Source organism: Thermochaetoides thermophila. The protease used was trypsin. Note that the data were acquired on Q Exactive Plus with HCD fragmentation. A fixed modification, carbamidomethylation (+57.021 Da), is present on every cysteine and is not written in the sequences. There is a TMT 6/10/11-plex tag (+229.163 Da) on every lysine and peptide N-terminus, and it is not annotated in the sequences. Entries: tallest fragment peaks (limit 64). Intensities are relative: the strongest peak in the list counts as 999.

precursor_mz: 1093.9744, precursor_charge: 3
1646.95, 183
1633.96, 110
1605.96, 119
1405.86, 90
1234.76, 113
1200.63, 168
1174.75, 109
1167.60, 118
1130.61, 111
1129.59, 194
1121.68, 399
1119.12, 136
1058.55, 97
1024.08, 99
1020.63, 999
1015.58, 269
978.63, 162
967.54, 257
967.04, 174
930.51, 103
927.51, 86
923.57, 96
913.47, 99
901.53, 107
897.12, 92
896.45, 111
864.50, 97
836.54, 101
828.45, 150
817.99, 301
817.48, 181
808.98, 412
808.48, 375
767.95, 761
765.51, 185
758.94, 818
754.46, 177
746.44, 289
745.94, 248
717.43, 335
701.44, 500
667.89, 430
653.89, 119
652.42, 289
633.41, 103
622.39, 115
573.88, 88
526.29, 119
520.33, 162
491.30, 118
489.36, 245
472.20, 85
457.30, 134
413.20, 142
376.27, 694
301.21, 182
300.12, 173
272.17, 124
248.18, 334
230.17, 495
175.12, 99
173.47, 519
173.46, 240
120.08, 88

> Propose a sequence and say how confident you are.
#1 APRPTLLPVCVTVPSDLLTPSAIYLK (0.99)

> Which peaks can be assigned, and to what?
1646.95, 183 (y13+)
1633.96, 110 (b13+)
1605.96, 119 (a13+)
1405.86, 90 (none)
1234.76, 113 (y9+)
1200.63, 168 (none)
1174.75, 109 (b9+)
1167.60, 118 (none)
1130.61, 111 (none)
1129.59, 194 (none)
1121.68, 399 (y8+)
1119.12, 136 (none)
1058.55, 97 (none)
1024.08, 99 (none)
1020.63, 999 (y7+)
1015.58, 269 (none)
978.63, 162 (b7+)
967.54, 257 (b16++ isotope)
967.04, 174 (b16++)
930.51, 103 (none)
927.51, 86 (none)
923.57, 96 (y6+)
913.47, 99 (none)
901.53, 107 (none)
897.12, 92 (none)
896.45, 111 (none)
864.50, 97 (none)
836.54, 101 (y5+)
828.45, 150 (none)
817.99, 301 (b13++ isotope)
817.48, 181 (b13++)
808.98, 412 (b13-H2O++ isotope)
808.48, 375 (b13-H2O++)
767.95, 761 (b12++)
765.51, 185 (y4+)
758.94, 818 (b12-H2O++)
754.46, 177 (none)
746.44, 289 (none)
745.94, 248 (none)
717.43, 335 (b11++)
701.44, 500 (none)
667.89, 430 (b10++)
653.89, 119 (none)
652.42, 289 (y3+)
633.41, 103 (none)
622.39, 115 (none)
573.88, 88 (none)
526.29, 119 (int PSDLL)
520.33, 162 (none)
491.30, 118 (none)
489.36, 245 (y2+)
472.20, 85 (none)
457.30, 134 (none)
413.20, 142 (int PSDL)
376.27, 694 (y1+)
301.21, 182 (b1+)
300.12, 173 (int PSD)
272.17, 124 (none)
248.18, 334 (none)
230.17, 495 (intact tag)
175.12, 99 (none)
173.47, 519 (none)
173.46, 240 (none)
120.08, 88 (none)

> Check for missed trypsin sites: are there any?
Zero.

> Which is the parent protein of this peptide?
Anthranilate synthase component I-like protein (CTHT_0045450, G0S9D5, Chaetomium thermophilum), residues 234 to 259.